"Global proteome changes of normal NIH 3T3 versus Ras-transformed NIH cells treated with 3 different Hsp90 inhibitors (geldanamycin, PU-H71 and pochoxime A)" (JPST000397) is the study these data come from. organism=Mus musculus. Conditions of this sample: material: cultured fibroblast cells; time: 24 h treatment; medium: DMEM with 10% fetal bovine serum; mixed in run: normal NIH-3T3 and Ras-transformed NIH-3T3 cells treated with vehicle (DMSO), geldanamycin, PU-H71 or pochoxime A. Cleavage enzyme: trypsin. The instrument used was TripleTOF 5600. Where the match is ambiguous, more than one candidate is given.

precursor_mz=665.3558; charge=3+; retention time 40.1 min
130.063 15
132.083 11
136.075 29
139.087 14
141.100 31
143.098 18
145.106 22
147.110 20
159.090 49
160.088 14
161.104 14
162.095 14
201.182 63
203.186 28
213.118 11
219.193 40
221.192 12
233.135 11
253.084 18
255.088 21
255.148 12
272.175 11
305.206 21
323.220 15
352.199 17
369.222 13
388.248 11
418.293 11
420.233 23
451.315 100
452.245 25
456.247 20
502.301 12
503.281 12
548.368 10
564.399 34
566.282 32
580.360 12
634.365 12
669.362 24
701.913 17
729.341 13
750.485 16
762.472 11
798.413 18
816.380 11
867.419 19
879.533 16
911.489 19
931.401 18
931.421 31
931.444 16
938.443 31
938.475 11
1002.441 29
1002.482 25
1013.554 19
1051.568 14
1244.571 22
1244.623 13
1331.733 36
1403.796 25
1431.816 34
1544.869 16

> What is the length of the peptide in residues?
Residues: 11.

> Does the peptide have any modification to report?
Reportable modification: yes; an iTRAQ 8-plex tag on the N-terminus, oxidation on M1 and an iTRAQ 8-plex tag on K11.

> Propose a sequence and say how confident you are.
(+304.21)-M(+15.99)NYSDAIEWLK(+304.21) [very high, 99%]

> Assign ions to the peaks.
immonium Y 136.075
immonium W 159.090
y1 451.315
b1 452.245
y2 564.399
b2 566.282
b3 729.341
y3 750.485
b4 816.380
y4 879.533
b5 931.421
b6-CH4SO 938.443
b6 1002.441
b8 1244.571

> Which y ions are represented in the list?
y1, y2, y3 and y4.